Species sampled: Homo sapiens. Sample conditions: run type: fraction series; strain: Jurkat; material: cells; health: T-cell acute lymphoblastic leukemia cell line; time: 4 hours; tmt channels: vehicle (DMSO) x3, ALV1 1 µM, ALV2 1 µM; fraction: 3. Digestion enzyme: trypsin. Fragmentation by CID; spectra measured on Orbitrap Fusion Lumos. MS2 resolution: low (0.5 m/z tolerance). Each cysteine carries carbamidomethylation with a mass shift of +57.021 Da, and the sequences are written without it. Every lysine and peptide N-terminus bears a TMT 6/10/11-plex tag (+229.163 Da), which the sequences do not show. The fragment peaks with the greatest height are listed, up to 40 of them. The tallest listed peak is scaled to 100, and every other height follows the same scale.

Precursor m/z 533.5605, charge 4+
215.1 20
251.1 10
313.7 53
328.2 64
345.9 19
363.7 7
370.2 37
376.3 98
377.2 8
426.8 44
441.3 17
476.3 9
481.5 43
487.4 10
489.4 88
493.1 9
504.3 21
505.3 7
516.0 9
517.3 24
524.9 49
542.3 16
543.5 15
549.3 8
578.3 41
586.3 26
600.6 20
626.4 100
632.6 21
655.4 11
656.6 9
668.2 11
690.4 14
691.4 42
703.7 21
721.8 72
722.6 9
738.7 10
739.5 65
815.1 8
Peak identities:
y1	376.3
y2	504.3
y3	690.4
y3^2	345.9
y8^2	632.6
y9^2	668.2
y10^2	703.7
y11^2	738.7
y11^3	493.1
b3	542.3
b4	655.4
b5^2	363.7
b10^2	600.6
b12^2	721.8
b12^3	481.5
b14^3	586.3
y1 M+1	377.2
y2 M+1	505.3
Possible identities: {"LQAIAAAHGHLEWQK": "very strong"}
Formula: C92[13C]8H157N25[15N]2O24
Precursor mass error: +1.2 ppm
Matched intensity: 37%
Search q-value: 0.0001
From protein: snRNA-activating protein complex subunit 4 (SNAPC4, Q5SXM2)
Neutral mass: 2130.213 Da
Order taken from the database: L1-A3, H8-H10, L11-E12